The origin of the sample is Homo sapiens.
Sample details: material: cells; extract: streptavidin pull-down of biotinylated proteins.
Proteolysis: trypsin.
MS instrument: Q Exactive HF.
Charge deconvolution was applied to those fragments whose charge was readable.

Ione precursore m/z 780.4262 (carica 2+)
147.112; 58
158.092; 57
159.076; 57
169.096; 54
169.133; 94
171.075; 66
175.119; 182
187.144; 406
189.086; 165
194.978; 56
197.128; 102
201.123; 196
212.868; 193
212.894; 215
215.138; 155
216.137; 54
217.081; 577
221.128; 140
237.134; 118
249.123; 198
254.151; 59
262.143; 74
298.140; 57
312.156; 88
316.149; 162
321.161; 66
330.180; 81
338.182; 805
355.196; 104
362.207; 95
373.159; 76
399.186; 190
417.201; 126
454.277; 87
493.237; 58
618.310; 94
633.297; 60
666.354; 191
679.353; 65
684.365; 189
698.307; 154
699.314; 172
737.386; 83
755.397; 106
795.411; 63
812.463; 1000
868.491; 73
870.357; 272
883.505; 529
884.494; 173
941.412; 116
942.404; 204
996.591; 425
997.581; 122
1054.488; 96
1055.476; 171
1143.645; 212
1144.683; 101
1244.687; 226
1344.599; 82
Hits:
- SEVTFLAPVTRPDK 0.99
Mods: none
Calculated monoisotopic mass: 1558.8355 Da
Error: +1.5 ppm
Share of listed intensity explained: 41%
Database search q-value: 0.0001
From protein: Oxaloacetate tautomerase FAHD2A, mitochondrial (FAHD2A, Q96GK7)
Location: 94-107
Neutral mass: 1558.838 Da
Residues whose order the peaks leave open: S1-E2, P8-P12
Fragment matches:
147.112  y1
262.143  y2
812.463  y7
883.505  y8
996.591  y9
1143.645  y10
1244.687  y11
217.081  b2
316.149  b3
417.201  b4
298.140  b3-18
399.186  b4-18
189.086  a2
362.207  int TFL
454.277  int PVTR
666.354  int PVTRPD